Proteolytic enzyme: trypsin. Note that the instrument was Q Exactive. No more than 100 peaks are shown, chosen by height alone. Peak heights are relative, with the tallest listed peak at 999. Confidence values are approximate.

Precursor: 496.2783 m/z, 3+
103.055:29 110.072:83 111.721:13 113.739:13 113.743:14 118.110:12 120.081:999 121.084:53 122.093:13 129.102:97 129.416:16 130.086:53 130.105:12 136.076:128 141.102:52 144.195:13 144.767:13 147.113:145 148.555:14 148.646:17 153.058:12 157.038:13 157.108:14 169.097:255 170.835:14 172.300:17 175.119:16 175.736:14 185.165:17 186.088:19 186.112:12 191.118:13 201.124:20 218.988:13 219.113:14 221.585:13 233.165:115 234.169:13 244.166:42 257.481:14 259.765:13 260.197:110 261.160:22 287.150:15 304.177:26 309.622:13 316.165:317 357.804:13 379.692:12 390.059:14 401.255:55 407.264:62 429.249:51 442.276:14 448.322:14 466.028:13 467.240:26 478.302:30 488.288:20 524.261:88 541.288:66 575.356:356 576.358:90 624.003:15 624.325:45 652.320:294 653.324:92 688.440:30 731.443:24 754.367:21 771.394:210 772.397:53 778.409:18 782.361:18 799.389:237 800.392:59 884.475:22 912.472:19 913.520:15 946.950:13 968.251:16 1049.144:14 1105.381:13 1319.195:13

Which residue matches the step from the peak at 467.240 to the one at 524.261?
A gap of 57.021 fits glycine (G), residue mass 57.021.

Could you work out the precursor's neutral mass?
Take the m/z, subtract 1.00728, multiply what remains by 3, and you get 1485.813 Da.

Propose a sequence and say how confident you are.
* RFYGQFLPAFLK (99%)

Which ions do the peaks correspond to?
y1 147.113 | y2 260.197 | y3 407.264 | y4 478.302 | y5 575.356 | y6 688.440 | b2 304.177 | b3 467.240 | b4 524.261 | b5 652.320 | b6 799.389 | b7 912.472 | y1-H2O 129.102 | y1-NH3 130.086 | b2-NH3 287.150 | b6-NH3 782.361 | a5 624.325 | a6 771.394 | a7 884.475 | int PA-CO 141.102 | int PA 169.097 | int GQ 186.088 | int AF-CO 191.118 | int AF 219.113 | int FL-CO 233.165 | int FL 261.160 | int PAF 316.165 | int FLPA 429.249 | imm(F) 120.081 | imm(Y) 136.076 | imm(F) iso1 121.084 | y1-H2O iso1 130.105 | int FL-CO iso1 234.169 | y5 iso1 576.358 | b5 iso1 653.324 | a6 iso1 772.397 | b6 iso1 800.392

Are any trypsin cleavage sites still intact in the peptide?
It contains 1, located after R1.

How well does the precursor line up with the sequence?
The error is -0.1 ppm, given a calculated m/z of 496.2784.

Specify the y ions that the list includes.
y1, y2, y3, y4, y5 and y6.

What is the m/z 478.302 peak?
m/z: 478.302 | Ion: y4 | Description: the last 4 residues (AFLK), charge 1+